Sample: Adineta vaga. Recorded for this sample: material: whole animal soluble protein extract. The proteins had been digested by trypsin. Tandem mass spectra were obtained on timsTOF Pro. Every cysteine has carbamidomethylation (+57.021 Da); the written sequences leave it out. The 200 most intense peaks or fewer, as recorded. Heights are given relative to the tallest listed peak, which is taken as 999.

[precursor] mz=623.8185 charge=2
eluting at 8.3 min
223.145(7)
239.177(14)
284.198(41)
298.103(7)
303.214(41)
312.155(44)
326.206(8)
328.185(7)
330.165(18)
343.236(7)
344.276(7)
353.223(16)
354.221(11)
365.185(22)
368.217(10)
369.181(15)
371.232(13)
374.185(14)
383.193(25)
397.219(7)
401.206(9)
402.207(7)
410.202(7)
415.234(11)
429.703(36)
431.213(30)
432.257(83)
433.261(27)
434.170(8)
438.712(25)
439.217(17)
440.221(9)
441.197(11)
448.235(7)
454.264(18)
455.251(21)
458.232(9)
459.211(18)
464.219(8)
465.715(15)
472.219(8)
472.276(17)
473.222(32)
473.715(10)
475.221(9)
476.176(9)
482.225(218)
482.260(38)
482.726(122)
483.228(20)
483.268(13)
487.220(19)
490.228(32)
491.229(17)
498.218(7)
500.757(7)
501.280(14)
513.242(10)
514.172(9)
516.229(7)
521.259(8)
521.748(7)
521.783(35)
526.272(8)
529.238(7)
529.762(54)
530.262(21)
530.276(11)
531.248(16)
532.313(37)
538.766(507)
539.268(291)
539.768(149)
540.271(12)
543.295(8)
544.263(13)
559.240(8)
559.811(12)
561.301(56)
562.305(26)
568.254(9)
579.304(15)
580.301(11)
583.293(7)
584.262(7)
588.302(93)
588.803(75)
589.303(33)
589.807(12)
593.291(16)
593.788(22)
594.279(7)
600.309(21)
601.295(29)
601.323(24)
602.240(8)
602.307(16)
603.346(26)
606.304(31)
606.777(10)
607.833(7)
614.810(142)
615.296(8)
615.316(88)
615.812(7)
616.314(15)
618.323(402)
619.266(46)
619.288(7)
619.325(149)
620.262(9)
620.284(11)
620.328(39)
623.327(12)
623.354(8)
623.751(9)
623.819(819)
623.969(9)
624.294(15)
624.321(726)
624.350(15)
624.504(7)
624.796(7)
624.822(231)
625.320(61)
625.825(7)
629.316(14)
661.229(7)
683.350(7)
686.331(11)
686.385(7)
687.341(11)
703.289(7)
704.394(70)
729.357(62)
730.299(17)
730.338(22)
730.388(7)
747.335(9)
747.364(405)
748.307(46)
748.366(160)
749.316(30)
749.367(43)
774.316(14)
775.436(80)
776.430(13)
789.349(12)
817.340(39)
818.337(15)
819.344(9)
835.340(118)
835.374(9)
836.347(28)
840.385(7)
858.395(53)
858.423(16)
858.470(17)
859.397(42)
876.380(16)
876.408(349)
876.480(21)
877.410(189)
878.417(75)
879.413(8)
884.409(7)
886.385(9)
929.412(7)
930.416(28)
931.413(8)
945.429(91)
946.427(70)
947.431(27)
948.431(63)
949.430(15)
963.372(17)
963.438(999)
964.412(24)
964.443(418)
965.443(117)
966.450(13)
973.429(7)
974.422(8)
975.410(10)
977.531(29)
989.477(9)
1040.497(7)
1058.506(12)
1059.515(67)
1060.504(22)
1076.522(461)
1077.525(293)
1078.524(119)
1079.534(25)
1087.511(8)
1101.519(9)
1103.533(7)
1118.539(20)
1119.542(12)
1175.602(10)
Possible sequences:
- AVLSEEGEERK | 0.99
Mods: none
Chemical formula: C51H87N15O21
Calculated mass: 1245.6201 Da
Explained intensity: 79%
Backbone bonds with an ion: 9 of 10
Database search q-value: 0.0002
Order taken from the database: R10-K11
Matched peaks: b3 284.198; y2 303.214; internal LSE-H2O 312.155; internal LSE 330.165; a4 343.236; b4-H2O 353.223; y6-H2O^2 365.185; b4 371.232; y6^2 374.185; y3-NH3 415.234; y7-H2O^2 429.703; y3 432.257; y3 M+1 433.261; y7^2 438.712; y7^2 M+1 439.217; internal LSEE 459.211; internal GEER 472.219; y8-H2O^2 473.222; y8-NH3^2 473.715; y8^2 482.225; b5-H2O 482.260; y8^2 M+1 482.726; y8^2 M+2 483.228; b5-H2O M+1 483.268; y9-H2O^2 529.762; y9-H2O^2 M+1 530.262; y9^2 538.766; y9^2 M+1 539.268; y9^2 M+2 539.768; y9^2 M+3 540.271; y4-H2O 543.295; y4 561.301; y4 M+1 562.305; y10-H2O^2 579.304; y10^2 588.302; y10^2 M+1 588.803; y10^2 M+2 589.303; y10^2 M+3 589.807; y5-H2O 600.309; y5-NH3 601.295; a6 601.323; p-H2O^2 614.810; p-NH3^2 615.296; p-H2O^2 M+1 615.316; p-H2O^2 M+2 615.812; y5 618.323; y5 M+1 619.325; y5 M+2 620.328; p^2 623.819; p^2 M+1 624.321; b6 629.316; b7 686.331; y6-H2O 729.357; y6-NH3 730.338; y6 747.364; y6 M+1 748.366; y6 M+2 749.367; y7-H2O 858.395; y7-H2O M+1 859.397; y7 876.408; y7 M+1 877.410; y7 M+2 878.417; y7 M+3 879.413; y8-H2O 945.429; y8-H2O M+1 946.427; y8-H2O M+2 947.431; y8 963.438; y8 M+1 964.443; y8 M+2 965.443; y8 M+3 966.450; y9-H2O 1058.506; y9 1076.522; y9 M+1 1077.525; y9 M+2 1078.524; y9 M+3 1079.534; y10 1175.602